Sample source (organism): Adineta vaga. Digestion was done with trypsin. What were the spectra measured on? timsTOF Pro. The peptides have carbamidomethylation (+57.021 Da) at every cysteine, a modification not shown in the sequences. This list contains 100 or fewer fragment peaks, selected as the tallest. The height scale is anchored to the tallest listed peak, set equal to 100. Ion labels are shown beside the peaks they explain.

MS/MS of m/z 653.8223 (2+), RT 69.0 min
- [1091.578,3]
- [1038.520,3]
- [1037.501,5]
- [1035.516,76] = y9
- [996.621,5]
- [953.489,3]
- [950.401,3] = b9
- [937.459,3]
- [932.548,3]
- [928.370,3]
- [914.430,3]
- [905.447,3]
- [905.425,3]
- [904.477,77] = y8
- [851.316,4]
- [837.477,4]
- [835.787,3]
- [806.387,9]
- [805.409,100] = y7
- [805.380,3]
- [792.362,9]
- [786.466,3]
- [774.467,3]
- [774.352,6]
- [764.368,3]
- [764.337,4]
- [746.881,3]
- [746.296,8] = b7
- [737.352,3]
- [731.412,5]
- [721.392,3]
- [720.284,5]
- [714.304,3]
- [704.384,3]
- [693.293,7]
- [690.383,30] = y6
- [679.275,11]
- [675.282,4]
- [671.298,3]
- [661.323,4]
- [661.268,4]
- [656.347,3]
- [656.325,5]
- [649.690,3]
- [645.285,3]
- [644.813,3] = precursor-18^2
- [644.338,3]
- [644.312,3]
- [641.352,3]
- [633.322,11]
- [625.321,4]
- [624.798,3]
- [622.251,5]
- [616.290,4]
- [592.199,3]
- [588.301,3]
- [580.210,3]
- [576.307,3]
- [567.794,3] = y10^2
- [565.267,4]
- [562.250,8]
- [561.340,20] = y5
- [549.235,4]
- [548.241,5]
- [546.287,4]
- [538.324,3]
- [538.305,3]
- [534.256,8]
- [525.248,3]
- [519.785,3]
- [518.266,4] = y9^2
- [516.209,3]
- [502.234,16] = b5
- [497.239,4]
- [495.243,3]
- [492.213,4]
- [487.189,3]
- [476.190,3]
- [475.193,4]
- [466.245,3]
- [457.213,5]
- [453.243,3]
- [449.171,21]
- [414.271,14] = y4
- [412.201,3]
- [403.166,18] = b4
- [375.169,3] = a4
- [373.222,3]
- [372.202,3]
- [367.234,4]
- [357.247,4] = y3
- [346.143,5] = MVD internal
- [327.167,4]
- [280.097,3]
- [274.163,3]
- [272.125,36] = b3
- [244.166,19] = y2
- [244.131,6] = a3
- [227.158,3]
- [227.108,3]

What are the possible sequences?
#1 DGVMVDEFGLPK, high, 99%

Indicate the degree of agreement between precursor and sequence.
Since the calculated m/z is 653.8210, the error works out to +2.0 ppm.

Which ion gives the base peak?
m/z 805.409 corresponds to y7, i.e. the last 7 residues (DEFGLPK), charge 1+.

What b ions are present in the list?
b3, b4, b5, b7 and b9.

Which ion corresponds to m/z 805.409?
The ion at m/z 805.409 is y7, corresponding to the last 7 residues (DEFGLPK), charge 1+.